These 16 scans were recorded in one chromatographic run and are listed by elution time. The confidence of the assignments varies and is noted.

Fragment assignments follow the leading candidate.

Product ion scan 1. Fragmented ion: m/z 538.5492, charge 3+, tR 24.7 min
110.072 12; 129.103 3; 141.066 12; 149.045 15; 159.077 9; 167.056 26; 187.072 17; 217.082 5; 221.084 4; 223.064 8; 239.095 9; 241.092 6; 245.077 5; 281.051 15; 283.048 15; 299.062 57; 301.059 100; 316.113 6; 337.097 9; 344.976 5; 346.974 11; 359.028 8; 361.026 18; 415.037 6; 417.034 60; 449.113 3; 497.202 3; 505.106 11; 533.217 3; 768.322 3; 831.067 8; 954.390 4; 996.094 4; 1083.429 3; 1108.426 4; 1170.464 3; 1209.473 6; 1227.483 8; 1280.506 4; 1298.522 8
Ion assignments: 768.322 = y7 | 954.390 = y9 +AD | 1083.429 = y10 +E | 1170.464 = y11 +S | 1227.483 = y12 +G | 1298.522 = y13 +A | 187.072 = b2 +AD | 316.113 = b3 +E | 533.217 = y10-H2O 2+ | 1209.473 = y12-H2O | 1280.506 = y13-H2O | 159.077 = a2 | 110.072 = imm(H)
Best match: ADEAGSEADHEGTHST - 90%
Formula: C62H92N20O31
Monoisotopic mass: 1612.6237 Da

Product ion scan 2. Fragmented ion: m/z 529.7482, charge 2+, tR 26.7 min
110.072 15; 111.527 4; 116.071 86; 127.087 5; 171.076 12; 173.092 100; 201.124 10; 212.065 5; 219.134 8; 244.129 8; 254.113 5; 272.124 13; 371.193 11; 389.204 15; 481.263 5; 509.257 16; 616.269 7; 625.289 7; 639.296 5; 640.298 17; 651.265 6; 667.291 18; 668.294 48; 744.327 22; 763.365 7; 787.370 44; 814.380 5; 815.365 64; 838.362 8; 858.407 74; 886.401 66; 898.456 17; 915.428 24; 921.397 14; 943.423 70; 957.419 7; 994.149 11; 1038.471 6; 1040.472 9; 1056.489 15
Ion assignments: 116.071 = y1 +P | 173.092 = y2 +G | 244.129 = y3 +A | 616.269 = b6 | 744.327 = b8 +AG | 815.365 = b9 +A | 886.401 = b10 +A | 943.423 = b11 +G | 787.370 = a9 | 858.407 = a10 | 915.428 = a11
Best match: TGDRGEAGAAGP - 98%
Formula: C41H67N15O18
Monoisotopic mass: 1057.4789 Da

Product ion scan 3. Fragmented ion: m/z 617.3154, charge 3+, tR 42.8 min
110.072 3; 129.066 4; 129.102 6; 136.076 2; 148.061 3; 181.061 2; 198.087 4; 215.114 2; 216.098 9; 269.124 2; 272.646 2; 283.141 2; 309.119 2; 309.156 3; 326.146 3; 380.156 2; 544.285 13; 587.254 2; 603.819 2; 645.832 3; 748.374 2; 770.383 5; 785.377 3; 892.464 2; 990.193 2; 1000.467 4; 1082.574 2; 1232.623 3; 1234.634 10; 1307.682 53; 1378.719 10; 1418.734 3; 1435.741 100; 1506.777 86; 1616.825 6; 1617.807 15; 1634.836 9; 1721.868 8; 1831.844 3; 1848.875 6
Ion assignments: 544.285 = y5 | 272.646 = y5 2+ | 770.383 = y7 +PE | 1082.574 = y10 +GRV | 1307.682 = y12 +PQ | 1378.719 = y13 +A | 1435.741 = y14 +G | 1506.777 = y15 +A | 1634.836 = y16 +Q | 1721.868 = y17 +S | 129.066 = b2 +GA | 216.098 = b3 +S | 645.832 = y12-NH3 2+ | 1616.825 = y16-H2O | 1617.807 = y16-NH3 | 198.087 = b3-H2O | 326.146 = b4-H2O | 283.141 = int PQG
Best match: GASQAGAPQGRVPEARPNS - 99%
Formula: C75H124N28O27
Monoisotopic mass: 1848.9191 Da

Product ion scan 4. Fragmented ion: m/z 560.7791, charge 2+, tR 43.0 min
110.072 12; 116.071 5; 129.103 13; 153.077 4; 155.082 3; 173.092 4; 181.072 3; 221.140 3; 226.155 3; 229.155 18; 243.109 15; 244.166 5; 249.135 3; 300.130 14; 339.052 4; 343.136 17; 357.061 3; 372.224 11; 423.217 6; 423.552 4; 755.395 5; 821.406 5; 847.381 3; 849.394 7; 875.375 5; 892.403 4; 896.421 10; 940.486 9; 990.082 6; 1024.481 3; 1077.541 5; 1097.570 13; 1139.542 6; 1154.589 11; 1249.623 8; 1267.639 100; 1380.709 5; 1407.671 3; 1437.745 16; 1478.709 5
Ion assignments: -
Best match: unassigned

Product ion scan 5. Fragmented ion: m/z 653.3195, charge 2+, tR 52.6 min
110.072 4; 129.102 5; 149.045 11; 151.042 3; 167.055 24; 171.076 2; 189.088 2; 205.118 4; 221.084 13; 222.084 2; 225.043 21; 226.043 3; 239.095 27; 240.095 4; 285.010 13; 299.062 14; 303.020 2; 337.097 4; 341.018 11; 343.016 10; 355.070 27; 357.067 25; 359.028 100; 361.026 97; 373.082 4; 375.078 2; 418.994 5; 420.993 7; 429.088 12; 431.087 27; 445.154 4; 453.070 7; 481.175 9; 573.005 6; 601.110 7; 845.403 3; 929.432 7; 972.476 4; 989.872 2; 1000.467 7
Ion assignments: 205.118 = y2 +SV | 929.432 = b9 | 1000.467 = b10 +A | 189.088 = a2 | 972.476 = a10
Best match: SERLEEAGGATSV - 90%
Formula: C52H88N16O23
Monoisotopic mass: 1304.6208 Da

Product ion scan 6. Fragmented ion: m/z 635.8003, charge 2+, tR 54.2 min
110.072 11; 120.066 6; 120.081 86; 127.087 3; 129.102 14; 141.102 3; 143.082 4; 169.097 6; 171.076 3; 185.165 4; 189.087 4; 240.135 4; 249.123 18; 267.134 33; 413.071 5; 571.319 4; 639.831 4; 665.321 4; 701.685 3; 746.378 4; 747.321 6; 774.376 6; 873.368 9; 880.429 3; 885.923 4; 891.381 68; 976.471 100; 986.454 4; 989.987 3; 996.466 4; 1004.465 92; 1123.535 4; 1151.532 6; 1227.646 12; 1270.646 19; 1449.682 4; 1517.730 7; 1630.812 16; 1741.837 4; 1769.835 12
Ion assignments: 120.066 = y1 +T | 267.134 = y2 +F | 747.321 = b7 | 891.381 = b9 +SG | 1004.465 = b10 +I | 1151.532 = b11 +F | 249.123 = y2-H2O | 873.368 = b9-H2O | 986.454 = b10-H2O | 976.471 = a10 | 1123.535 = a11 | 120.081 = imm(F)
Best match: TESRGSESGIFT - 85%
Formula: C52H83N15O22
Monoisotopic mass: 1269.5837 Da

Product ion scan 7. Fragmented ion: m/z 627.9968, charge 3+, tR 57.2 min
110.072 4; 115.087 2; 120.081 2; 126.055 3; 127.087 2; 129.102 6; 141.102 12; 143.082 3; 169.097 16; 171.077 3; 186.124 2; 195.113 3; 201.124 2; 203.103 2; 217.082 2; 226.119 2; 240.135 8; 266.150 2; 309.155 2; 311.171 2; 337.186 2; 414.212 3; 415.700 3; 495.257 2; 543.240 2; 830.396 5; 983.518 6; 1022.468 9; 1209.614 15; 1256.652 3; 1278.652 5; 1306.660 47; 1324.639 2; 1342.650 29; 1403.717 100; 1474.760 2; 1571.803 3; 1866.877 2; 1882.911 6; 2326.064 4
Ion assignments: 983.518 = y8 | 1209.614 = y10 +PE | 1306.660 = y11 +P | 1403.717 = y12 +P | 1474.760 = y13 +A | 1571.803 = y14 +P | 143.082 = b2 +AA | 240.135 = b3 +P | 311.171 = b4 +A | 115.087 = a2 | 141.102 = int AP-CO | 169.097 = int AP | 195.113 = int PP | 266.150 = int PAP | 337.186 = int APAP
Best match: AAPAPAPPPEPERPKEVE - 90%
Formula: C84H132N22O27
Monoisotopic mass: 1880.9632 Da

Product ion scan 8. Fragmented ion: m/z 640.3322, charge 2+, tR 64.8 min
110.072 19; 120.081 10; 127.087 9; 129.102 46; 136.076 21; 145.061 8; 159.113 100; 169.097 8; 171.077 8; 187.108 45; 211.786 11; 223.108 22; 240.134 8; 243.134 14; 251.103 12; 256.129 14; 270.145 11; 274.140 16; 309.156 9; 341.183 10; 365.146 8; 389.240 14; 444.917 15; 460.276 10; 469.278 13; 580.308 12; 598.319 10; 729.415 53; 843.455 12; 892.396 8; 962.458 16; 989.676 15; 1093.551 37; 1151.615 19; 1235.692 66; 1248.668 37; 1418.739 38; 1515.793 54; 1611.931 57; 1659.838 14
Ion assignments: 389.240 = y3 +KEI | 460.276 = y4 +A | 729.415 = y7 +PAT | 843.455 = y8 +N | 1093.551 = y10 +SY | 187.108 = b2 +SV | 274.140 = b3 +S | 243.134 = y2-H2O | 169.097 = b2-H2O | 256.129 = b3-H2O | 159.113 = a2 | 270.145 = int PAT | 341.183 = int PATA | 365.146 = int SYN | 469.278 = int PATAK | 598.319 = int PATAKE | 136.076 = imm(Y)
Best match: SVSYNPATAKEI - 99%
Formula: C56H90N14O20
Monoisotopic mass: 1278.6456 Da

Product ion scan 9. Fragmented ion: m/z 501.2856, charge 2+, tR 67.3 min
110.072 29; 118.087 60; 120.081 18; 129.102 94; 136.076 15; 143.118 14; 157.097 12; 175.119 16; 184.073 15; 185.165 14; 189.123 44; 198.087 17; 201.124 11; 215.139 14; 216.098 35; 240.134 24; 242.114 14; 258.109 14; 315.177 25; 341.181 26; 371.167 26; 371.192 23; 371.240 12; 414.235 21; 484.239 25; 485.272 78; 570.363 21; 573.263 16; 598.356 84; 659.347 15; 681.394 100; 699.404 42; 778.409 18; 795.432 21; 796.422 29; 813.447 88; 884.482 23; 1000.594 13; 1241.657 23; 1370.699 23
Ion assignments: 118.087 = y1 +V | 189.123 = y2 +A | 414.235 = b4 | 485.272 = b5 +A | 598.356 = b6 +L | 699.404 = b7 +T | 813.447 = b8 +N | 884.482 = b9 +A | 681.394 = b7-H2O | 795.432 = b8-H2O | 796.422 = b8-NH3 | 570.363 = a6 | 198.087 = int TN-H2O | 215.139 = int LT | 216.098 = int TN | 258.109 = int ADA | 371.192 = int ADAL
Best match: KVADALTNAV - 98%
Formula: C43H76N12O15
Monoisotopic mass: 1000.5553 Da

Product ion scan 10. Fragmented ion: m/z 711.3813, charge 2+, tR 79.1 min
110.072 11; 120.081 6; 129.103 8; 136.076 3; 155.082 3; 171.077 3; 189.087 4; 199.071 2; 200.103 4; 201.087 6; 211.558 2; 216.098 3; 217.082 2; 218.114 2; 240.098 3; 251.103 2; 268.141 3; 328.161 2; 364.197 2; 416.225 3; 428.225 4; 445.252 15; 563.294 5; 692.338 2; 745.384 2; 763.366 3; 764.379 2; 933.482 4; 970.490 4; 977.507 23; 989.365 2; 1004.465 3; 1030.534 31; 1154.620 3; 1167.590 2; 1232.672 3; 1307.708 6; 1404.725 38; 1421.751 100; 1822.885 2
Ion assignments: 445.252 = y4 | 970.490 = y9 | 1154.620 = y11 +LA | 268.141 = b2 +(-17.03)-QR | 977.507 = b9 | 1232.672 = b11 +VR | 428.225 = y4-NH3 | 364.197 = b3-NH3 | 1421.751 = prec
Best match: (-17.03)-QRLAPLAEDVRGN - 90%
Formula: C60H100N20O20
Monoisotopic mass: 1420.7423 Da

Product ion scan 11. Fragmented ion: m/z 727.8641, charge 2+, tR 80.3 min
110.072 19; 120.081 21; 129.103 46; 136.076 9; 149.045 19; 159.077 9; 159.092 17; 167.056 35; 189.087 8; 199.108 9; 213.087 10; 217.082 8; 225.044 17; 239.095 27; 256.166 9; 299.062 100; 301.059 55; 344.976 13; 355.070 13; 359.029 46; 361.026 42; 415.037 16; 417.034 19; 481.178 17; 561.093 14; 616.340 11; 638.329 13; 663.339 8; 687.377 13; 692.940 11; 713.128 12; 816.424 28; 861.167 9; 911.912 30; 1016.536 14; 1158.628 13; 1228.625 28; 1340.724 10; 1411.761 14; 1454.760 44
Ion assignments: 616.340 = y6 | 687.377 = y7 +A | 816.424 = y8 +E | 1016.536 = y10 +SL | 1228.625 = y12 +PD | 663.339 = y13 2+ +P | 199.108 = a2
Best match: EPPDSLEAAEAGIR - 90%
Formula: C61H99N17O24
Monoisotopic mass: 1453.7049 Da

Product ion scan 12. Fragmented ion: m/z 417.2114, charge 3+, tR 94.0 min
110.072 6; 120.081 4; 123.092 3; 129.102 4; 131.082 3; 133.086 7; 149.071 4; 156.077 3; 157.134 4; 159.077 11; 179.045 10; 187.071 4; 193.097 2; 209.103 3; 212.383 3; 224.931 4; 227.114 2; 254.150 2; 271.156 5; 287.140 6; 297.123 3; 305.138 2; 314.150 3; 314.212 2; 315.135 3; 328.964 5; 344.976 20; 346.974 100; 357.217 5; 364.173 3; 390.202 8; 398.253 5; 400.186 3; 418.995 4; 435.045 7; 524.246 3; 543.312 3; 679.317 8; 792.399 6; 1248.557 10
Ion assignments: 156.077 = y1 +H | 227.114 = y2 +A | 364.173 = y3 +H | 679.317 = y6 +SDL | 792.399 = y7 +L | 209.103 = y2-H2O | 110.072 = imm(H)
Best match: GALSELSDLHAH - 90%
Formula: C53H84N16O19
Monoisotopic mass: 1248.6099 Da

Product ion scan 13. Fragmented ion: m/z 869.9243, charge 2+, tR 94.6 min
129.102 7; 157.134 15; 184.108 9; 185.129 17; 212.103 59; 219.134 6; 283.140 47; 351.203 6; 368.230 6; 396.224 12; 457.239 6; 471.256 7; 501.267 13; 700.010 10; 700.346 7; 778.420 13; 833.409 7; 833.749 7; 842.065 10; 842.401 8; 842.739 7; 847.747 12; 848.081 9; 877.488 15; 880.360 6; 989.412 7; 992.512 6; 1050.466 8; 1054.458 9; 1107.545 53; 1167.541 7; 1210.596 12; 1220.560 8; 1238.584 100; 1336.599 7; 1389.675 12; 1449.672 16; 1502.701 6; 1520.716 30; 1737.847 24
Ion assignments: 219.134 = y2 +LS | 501.267 = y5 +PNA | 185.129 = b2 +AL | 471.256 = b5 +TNA | 778.420 = b8 +VAH | 877.488 = b9 +V | 992.512 = b10 +D | 1107.545 = b11 +D | 1238.584 = b12 +M | 1449.672 = b14 +PN | 1520.716 = b15 +A | 1502.701 = b15-H2O | 157.134 = a2 | 1210.596 = a12 | 184.108 = int PN-CO | 212.103 = int PN | 283.140 = int PNA | 396.224 = int PNAL
Best match: ALTNAVAHVDDMPNALS - 99%
Formula: C73H119N21O26S
Monoisotopic mass: 1737.8356 Da

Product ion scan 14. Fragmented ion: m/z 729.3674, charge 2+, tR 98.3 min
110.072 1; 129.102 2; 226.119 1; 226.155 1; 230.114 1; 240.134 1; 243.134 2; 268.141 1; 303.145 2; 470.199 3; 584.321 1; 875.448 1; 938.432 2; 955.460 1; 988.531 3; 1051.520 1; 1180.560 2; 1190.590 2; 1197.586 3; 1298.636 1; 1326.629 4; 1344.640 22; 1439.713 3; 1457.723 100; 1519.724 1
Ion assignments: 875.448 = y7 | 988.531 = y8 +L | 1190.590 = y10 +SD | 268.141 = b2 +(-17.03)-QR | 470.199 = b4 +SD | 955.460 = b8 | 1197.586 = b10 +LE | 1326.629 = b11 +E | 243.134 = y2-H2O | 938.432 = b8-NH3 | 1051.520 = b9-NH3 | 1180.560 = b10-NH3 | 1298.636 = a11 | 1457.723 = prec
Best match: (-17.03)-QRSDLSRELEEI - 99%
Formula: C60H100N18O24
Monoisotopic mass: 1456.7158 Da

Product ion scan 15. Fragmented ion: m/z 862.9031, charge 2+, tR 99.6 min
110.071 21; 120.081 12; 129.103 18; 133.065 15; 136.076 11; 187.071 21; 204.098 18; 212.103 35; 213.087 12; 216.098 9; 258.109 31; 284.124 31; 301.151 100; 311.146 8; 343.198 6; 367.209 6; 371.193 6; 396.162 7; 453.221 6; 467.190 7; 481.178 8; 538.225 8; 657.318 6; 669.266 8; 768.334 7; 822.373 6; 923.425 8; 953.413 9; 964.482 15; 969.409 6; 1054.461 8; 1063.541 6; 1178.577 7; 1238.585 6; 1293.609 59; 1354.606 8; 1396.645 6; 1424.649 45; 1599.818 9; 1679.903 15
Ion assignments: 204.098 = y2 +NA | 301.151 = y3 +P | 969.409 = y9 | 1354.606 = y13 | 187.071 = b2 +AD | 258.109 = b3 +A | 371.193 = b4 +L | 657.318 = b7 +TNA | 964.482 = b10 +VAH | 1178.577 = b12 +VD | 1293.609 = b13 +D | 1424.649 = b14 +M | 284.124 = y3-NH3 | 343.198 = a4 | 1396.645 = a14 | 212.103 = int PN | 216.098 = int TN | 467.190 = int HVDD | 110.071 = imm(H)
Best match: ADALTNAVAHVDDMPNA - 99%
Formula: C71H113N21O27S
Monoisotopic mass: 1723.7835 Da

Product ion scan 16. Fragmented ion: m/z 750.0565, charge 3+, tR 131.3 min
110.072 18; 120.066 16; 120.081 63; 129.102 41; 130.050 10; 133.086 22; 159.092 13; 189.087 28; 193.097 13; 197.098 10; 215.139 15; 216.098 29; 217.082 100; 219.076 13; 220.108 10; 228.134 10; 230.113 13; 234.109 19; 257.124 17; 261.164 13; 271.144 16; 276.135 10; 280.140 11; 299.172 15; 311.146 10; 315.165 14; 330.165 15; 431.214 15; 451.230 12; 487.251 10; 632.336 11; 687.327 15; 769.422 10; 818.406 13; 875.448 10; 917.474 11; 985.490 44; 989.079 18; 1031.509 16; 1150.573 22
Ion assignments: 120.066 = y1 +T | 234.109 = y2 +N | 875.448 = y8 | 1150.573 = y10 +FQ | 217.082 = b2 +SE | 330.165 = b3 +L | 431.214 = b4 +T | 687.327 = b6 +QQ | 985.490 = b9 +LNA | 216.098 = y2-H2O | 315.165 = y3-H2O | 189.087 = a2 | 215.139 = int LT | 228.134 = int LN | 230.113 = int TQ | 257.124 = int QQ | 276.135 = int FQ | 299.172 = int LNA | 120.081 = imm(F)
Best match: SELTQQLNALFQDKLGEVNT - 99%
Formula: C97H158N26O35
Monoisotopic mass: 2247.1383 Da

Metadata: Derived from Homo sapiens. The study characterizes the low molecular weight peptidome of human wound fluids (sterile acute drainage fluid after mastectomy, and dressing fluid from non-infected and infected facial skin graft wounds) to find biomarkers and antimicrobial peptides. Wound fluid mixed with 8 M urea plus RapiGest, 30 kDa cut-off filtration, filtrate peptides analysed by C18 nanoLC-MS/MS on Orbitrap Fusion or Q Exactive HF-X, top-20 data-dependent acquisition, label free. Sample conditions: material: wound fluid; method: Q Exactive HF-X, label free, data-dependent acquisition. Protease: none.